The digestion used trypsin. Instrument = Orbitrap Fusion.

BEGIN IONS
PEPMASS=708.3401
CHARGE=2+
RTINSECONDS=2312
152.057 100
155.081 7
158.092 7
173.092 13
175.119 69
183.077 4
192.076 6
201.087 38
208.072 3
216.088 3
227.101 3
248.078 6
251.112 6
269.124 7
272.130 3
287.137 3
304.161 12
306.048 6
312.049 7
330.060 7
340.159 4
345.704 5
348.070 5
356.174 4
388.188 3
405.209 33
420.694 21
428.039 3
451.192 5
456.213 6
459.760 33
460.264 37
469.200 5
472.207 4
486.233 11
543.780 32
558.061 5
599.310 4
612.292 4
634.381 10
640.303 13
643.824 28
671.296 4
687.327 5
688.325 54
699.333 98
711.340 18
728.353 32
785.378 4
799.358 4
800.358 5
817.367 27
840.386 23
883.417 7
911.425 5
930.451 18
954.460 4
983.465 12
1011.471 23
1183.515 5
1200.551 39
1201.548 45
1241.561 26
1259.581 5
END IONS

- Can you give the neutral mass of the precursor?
  A neutral mass of 1414.666 Da follows from (m/z − 1.00728) × 2.

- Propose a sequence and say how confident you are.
  EAERIEGPETER (99%)

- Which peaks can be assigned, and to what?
  175.119: y1
304.161: y2
405.209: y3
688.325: y6
817.367: y7
930.451: y8
543.780: y9++
643.824: y11++
201.087: b2
486.233: b4
599.310: b5
728.353: b6
785.378: b7
1011.471: b9
1241.561: b11
158.092: y1-NH3
287.137: y2-NH3
671.296: y6-NH3
799.358: y7-H2O
183.077: b2-H2O
469.200: b4-NH3
173.092: a2
699.333: prec-H2O++
155.081: GP internal
227.101: PE internal

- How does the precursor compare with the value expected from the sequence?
  Compared with the calculated m/z (708.3417), the error amounts to -2.3 ppm.

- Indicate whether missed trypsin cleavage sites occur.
  No cut occurred after R4, so the count is 1.

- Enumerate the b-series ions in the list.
  b2, b4, b5, b6, b7, b9 and b11.

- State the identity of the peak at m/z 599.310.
  m/z: 599.310 | Ion: b5 | Description: the first 5 residues (EAERI), charge 1+